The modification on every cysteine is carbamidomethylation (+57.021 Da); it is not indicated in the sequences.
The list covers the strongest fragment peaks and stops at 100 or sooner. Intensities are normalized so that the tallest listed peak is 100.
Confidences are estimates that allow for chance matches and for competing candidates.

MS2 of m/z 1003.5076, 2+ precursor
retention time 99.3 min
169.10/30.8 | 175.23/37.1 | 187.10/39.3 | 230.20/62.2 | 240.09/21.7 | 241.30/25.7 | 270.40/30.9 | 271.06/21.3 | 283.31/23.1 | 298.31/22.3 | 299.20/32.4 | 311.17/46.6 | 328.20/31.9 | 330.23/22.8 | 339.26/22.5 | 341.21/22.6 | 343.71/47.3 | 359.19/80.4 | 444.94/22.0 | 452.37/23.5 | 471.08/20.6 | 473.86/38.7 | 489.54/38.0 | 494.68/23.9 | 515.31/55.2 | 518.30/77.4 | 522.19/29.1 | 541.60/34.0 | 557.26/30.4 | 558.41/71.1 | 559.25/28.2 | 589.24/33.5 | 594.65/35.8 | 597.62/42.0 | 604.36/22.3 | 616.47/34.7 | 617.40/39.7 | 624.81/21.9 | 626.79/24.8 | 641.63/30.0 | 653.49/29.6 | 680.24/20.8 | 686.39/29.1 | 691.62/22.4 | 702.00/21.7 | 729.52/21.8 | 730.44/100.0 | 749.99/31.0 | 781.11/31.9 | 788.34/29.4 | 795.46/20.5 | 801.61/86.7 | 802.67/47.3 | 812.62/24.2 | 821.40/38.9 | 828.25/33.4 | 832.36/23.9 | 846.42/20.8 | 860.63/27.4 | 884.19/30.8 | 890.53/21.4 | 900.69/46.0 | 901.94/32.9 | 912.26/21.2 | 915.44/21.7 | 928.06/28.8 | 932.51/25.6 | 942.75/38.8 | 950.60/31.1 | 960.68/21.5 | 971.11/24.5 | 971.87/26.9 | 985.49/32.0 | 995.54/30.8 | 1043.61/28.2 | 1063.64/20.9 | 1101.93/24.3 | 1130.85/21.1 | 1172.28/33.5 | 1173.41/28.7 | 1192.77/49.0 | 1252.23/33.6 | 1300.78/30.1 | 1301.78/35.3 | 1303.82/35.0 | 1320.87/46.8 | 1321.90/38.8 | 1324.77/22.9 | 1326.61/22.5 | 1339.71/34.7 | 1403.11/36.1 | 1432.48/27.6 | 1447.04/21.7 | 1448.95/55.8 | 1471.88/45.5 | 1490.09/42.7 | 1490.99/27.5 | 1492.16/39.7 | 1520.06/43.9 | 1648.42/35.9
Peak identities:
y4	518.30
y5	617.40
y6	730.44
y7	801.61
y8	900.69
y9	1063.64
y10	1192.77
y11	1320.87
y12	1448.95
y13	1520.06
b2	230.20
b3	359.19
b5	558.41
b6	686.39
b3-18	341.21
b5+i	559.25
y7+i	802.67
y11+i	1321.90
Top candidate: TQEQAQQEYVALVEELK
Match probability: 99%
Modified residues: none | Monoisotopic mass: 2005.0004 Da | Intensity explained: 28% | Bond coverage: 12 of 16 | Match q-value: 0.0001 | Protein's organism: Deinococcus radiodurans

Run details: Digestion enzyme: trypsin. Frag. method: HCD. Low-resolution MS/MS; allow 0.5 m/z on fragment masses.